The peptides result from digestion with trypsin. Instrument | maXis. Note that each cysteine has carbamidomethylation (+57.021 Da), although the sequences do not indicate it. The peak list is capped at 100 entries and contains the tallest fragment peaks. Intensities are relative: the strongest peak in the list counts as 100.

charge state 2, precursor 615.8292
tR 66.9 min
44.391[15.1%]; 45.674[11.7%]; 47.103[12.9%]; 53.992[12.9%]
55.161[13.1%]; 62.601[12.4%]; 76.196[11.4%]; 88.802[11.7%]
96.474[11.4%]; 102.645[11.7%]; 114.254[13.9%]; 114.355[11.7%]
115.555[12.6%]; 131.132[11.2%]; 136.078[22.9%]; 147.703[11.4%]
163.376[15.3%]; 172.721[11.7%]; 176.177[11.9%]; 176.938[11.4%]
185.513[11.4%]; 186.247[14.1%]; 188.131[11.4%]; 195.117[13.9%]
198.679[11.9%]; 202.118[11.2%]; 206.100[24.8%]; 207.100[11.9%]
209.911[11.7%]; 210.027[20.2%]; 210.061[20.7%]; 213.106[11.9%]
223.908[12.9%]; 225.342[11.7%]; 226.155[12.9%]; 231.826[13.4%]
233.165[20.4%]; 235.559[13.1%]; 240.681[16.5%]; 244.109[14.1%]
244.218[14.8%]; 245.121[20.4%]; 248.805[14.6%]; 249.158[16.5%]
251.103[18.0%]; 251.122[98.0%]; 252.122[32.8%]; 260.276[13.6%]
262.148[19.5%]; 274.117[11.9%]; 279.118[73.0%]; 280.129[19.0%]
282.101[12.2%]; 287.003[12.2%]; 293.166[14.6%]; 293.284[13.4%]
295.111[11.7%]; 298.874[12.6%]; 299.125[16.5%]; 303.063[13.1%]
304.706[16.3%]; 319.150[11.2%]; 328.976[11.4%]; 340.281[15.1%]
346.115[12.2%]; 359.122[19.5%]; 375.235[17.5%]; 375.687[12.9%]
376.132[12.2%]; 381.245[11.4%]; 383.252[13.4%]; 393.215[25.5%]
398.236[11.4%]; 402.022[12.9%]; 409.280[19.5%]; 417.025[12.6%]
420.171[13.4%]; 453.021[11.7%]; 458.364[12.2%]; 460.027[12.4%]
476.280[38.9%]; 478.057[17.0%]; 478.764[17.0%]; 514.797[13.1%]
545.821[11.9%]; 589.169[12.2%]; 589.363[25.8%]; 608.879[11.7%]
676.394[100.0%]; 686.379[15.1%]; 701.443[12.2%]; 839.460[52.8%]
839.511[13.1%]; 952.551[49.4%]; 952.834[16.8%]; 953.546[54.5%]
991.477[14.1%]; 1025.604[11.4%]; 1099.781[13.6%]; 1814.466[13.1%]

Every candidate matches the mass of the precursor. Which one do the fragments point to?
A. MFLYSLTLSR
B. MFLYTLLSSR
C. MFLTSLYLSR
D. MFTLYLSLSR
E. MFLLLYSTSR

MFLYSLTLSR, candidate A.

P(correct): 99%
Fragment ions: 136.078 Y immonium | 245.121 y2-17 | 251.122 a2 | 262.148 y2 | 279.118 b2 | 375.235 y3 | 476.280 y4 | 589.363 y5 | 676.394 y6 | 839.460 y7 | 952.551 y8 | 953.546 y8 iso1